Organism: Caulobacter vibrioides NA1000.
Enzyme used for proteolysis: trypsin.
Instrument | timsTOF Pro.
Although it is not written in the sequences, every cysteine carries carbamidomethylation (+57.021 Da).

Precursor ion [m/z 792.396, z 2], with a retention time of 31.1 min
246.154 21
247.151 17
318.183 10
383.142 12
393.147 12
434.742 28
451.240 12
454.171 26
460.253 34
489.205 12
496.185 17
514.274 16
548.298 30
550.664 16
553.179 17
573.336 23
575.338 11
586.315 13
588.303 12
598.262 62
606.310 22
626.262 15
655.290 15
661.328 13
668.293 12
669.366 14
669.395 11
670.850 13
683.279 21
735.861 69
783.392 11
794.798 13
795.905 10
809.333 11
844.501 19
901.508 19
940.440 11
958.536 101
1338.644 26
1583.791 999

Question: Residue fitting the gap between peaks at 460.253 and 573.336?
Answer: Gap 113.083: leucine or isoleucine (L/I), residue mass 113.084.

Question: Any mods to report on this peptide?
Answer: None.

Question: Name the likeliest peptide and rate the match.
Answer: IMEDHGGSLALVDAR
Estimated confidence: 99%
Competing matches: none in contention

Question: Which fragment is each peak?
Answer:
246.15 → y2
460.25 → y4
573.34 → y5
844.50 → y8
901.51 → y9
958.54 → y10
548.30 → y11^2
735.86 → y14^2
489.21 → b4
626.26 → b5
683.28 → b6
1338.64 → b13
661.33 → y13-18^2
809.33 → b8-18
655.29 → a6
783.39 → p-18^2
1583.79 → p